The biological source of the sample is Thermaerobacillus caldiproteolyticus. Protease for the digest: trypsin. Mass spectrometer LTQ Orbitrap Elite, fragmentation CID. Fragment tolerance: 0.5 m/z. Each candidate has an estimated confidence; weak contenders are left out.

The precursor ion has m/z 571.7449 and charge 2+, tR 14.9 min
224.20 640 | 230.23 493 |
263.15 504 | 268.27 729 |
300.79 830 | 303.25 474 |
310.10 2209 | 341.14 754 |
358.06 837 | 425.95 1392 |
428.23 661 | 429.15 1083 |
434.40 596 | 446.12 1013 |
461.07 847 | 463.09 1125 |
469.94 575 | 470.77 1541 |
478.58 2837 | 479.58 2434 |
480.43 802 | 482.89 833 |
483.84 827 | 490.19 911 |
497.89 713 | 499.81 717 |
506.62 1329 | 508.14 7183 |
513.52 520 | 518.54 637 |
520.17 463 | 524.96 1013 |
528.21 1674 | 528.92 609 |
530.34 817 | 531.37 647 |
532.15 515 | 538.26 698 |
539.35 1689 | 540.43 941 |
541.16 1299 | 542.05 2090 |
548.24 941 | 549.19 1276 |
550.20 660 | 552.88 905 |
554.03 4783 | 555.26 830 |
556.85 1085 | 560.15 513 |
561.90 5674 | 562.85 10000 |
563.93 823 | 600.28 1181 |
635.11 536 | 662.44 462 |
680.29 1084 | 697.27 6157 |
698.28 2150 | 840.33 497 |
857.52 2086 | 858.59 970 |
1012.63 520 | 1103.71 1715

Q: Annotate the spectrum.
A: prec-H2O++ at 562.85, y5+ at 697.27, y5+ 13C at 698.28, y6+ at 857.52, y8++ at 528.21, y4+ at 600.28, y3+ at 463.09, b6+ at 680.29, b4+ at 446.12, y6+ 13C at 858.59, y4++ at 300.79, b3-H2O+ at 268.27, b4-H2O+ at 428.23, y2+ at 303.25, b6-H2O+ at 662.44

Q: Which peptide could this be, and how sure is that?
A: SPTC[+57.0215]PHC[+57.0215]QR (confidence 99%)